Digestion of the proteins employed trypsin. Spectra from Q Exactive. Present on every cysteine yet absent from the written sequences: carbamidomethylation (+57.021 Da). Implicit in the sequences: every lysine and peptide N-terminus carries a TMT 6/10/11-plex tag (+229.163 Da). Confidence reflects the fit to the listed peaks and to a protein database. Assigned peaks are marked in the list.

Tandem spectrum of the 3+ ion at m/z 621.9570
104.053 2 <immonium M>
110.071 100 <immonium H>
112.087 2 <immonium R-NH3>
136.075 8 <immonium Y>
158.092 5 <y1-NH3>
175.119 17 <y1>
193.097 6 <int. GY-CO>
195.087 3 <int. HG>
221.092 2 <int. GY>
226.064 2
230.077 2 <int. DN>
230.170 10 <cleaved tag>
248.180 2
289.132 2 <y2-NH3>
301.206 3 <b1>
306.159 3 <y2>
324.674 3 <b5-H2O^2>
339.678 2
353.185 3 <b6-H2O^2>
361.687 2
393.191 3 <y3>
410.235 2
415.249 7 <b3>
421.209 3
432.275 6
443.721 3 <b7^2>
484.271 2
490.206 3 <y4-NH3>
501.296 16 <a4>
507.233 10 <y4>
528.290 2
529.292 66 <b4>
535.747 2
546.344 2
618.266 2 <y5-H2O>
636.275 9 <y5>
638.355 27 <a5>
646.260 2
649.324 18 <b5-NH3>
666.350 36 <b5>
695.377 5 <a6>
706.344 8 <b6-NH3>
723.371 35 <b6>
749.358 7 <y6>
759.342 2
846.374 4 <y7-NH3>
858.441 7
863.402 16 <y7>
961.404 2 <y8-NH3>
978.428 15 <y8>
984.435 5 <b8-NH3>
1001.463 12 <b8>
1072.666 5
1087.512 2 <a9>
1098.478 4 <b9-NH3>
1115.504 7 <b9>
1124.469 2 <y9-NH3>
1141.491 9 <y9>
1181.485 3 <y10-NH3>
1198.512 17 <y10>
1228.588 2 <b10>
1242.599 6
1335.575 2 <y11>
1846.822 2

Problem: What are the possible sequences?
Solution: AGGNHGYDNLENSMR
Probability: 0.99
Other candidates: -

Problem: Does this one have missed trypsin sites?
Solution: Missed sites: 0.